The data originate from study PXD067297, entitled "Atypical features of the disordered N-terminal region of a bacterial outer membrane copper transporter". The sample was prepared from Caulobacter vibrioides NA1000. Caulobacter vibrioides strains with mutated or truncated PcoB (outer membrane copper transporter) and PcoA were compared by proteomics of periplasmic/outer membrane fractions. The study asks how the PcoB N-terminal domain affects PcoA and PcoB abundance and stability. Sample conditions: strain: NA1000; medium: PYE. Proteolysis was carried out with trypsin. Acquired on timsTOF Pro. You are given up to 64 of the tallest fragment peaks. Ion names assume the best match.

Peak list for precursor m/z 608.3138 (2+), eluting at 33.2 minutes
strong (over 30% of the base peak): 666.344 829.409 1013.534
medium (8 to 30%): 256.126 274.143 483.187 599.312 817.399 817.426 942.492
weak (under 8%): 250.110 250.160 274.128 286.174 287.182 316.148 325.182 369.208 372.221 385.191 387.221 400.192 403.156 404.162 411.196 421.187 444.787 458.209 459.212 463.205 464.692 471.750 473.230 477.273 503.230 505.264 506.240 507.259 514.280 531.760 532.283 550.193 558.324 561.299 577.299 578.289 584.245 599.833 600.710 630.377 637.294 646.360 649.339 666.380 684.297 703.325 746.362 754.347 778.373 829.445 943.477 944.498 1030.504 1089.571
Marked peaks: 829.409 is y7 | 666.344 is y6 | 1013.534 is y9 | 942.492 is y8 | 256.126 is b3-H2O | 483.187 is int. YGFD | 274.143 is b3 | 599.312 is p-H2O++ | 387.221 is b4 | 316.148 is int. DTV | 471.750 is y8++ | 369.208 is b4-H2O | 507.259 is y9++ | 286.174 is int. TAL | 532.283 is b5-H2O
Assignment: TTALYGFDTVK
Match confidence: 90%
Competing matches: none
Chemical formula: C56H86N12O18; Calculated monoisotopic mass: 1214.6183 Da; Share of listed intensity explained: 61%; Bond coverage: 4 of 10; Neutral mass: 1214.613 Da; Stretches of unproven order: G6-K11